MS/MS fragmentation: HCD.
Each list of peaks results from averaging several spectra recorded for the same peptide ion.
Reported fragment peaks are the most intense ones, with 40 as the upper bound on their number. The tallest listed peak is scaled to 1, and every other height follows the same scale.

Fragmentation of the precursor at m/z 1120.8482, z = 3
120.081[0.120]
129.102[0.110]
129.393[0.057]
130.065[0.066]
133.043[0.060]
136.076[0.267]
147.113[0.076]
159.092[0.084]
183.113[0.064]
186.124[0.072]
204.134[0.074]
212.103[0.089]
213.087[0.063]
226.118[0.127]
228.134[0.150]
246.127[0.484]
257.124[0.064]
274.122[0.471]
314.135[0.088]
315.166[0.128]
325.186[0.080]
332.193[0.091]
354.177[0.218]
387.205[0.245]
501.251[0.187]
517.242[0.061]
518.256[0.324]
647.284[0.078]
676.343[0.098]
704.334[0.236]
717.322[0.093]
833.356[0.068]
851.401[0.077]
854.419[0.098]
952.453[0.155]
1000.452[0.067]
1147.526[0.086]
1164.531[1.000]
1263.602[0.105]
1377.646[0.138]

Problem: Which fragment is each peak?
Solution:
147.113  y1 +K
204.134  y2 +G
332.193  y3 +Q
518.256  y5 +GE
704.334  y6 +W
851.401  y7 +F
952.453  y8 +T
1164.531  y10 +PD
1263.602  y11 +V
1377.646  y12 +N
274.122  b2 +C[+57.0215]L
387.205  b3 +I
501.251  b4 +N
854.419  b7 +PQQ
129.102  y1-H2O
186.124  y2-H2O
315.166  y3-NH3
1000.452  b8-NH3
133.043  a1
246.127  a2
212.103  int(NP)
213.087  int(PD)
226.118  int(PQ)
228.134  int(IN)
257.124  int(QQ)
314.135  int(PDT)
325.186  int(INP)
354.177  int(PQQ)
517.242  int(PQQY)
647.284  int(PDTFW)
717.322  int(PQQYEA)
120.081  imm F
136.076  imm Y
159.092  imm W

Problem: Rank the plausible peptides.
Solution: C[+57.0215]LINPQQYEAM[+15.9949]YQQSINVPDTFWGEQGK, very strong

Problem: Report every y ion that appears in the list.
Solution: y1, y2, y3, y5, y6, y7, y8, y10, y11 and y12.

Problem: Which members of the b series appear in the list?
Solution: b2, b3, b4 and b7.

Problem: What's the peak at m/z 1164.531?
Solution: m/z 1164.531 is due to y10, that is, the last 10 residues (PDTFWGEQGK), charge 1+.